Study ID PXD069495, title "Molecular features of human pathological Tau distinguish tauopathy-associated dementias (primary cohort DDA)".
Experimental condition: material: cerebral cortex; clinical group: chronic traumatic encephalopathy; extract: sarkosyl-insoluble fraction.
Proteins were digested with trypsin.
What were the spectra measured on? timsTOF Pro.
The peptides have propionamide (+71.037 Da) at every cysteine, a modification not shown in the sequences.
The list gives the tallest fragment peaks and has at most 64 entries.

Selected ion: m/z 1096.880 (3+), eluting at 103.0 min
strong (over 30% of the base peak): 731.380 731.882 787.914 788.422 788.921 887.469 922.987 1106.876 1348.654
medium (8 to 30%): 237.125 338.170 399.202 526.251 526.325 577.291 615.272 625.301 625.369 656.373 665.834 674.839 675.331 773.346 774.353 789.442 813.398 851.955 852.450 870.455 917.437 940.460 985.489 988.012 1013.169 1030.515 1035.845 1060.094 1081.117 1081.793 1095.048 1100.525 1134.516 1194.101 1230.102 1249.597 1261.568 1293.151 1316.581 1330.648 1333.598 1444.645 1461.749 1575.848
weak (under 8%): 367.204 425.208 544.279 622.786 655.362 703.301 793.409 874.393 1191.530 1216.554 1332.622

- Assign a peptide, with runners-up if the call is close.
  LEGLLENTDYTVLLQAAQDTTWSSITSTAF - 99%

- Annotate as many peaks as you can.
  237.125: y2+
338.170: y3+
425.208: y4+
526.251: y5+
526.325: b5+
655.362: b6+
813.398: y8+
852.450: b8-H2O+
870.455: b8+
985.489: b9+
1100.525: y10+
1249.597: b11+
1316.581: y12+
1330.648: b12-H2O+
1348.654: b12+
1444.645: y13+
1461.749: b13+

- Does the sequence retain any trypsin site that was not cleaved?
  The peptide contains none.